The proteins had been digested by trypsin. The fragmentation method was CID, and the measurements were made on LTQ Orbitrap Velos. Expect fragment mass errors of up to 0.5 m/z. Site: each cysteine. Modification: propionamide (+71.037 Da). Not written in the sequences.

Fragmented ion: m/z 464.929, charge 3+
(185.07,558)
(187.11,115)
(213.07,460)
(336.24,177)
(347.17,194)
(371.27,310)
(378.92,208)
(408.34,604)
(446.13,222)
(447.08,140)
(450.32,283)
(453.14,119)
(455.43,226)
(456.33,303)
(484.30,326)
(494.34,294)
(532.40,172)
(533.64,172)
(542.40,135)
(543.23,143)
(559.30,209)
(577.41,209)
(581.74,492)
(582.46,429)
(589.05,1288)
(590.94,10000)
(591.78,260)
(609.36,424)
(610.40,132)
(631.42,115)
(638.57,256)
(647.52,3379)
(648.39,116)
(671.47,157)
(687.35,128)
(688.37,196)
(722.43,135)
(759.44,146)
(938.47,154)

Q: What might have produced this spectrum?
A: VLNKTDLDFISK
P(correct): 99%

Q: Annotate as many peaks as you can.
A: 185.07 -> a2 | 213.07 -> b2 | 450.32 -> b8²⁺ | 455.43 -> b4 | 494.34 -> y4 | 590.94 -> y10²⁺ | 609.36 -> y5 | 610.40 -> y5 iso1 | 638.57 -> y11-H2O²⁺ | 647.52 -> y11²⁺